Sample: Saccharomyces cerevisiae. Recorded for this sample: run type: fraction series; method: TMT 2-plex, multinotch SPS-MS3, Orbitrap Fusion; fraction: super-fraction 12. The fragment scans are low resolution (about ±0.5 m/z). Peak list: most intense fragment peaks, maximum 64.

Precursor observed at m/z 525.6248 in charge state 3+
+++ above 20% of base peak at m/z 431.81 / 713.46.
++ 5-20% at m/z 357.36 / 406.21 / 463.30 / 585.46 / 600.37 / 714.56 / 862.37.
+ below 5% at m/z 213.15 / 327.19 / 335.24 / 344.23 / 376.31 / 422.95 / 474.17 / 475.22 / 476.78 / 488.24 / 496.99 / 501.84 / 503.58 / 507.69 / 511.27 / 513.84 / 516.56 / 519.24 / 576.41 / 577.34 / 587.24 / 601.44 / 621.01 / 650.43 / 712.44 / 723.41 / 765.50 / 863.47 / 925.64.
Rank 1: [TMT6plex]-SLGLIPDMIAC[Carbamidomethyl]R - 99%
Modified residues: a TMT 6/10/11-plex tag on the N-terminus and carbamidomethylation on C11 | Mass error: +0.2 ppm | Explained intensity: 83% | Backbone bonds with an ion: 5 of 11 | Species: Saccharomyces cerevisiae | Stretches of unproven order: S1-L4, P6-D7, A10-R12
Marked peaks: 431.81 (y7²⁺), 713.46 (b5), 600.37 (b4), 862.37 (y7), 357.36 (b5²⁺), 585.46 (b9²⁺), 406.21 (y3), 463.30 (b7²⁺), 714.56 (b5 M+1), 863.47 (y7 M+1), 576.41 (b9-H2O²⁺), 519.24 (y4), 601.44 (b4 M+1)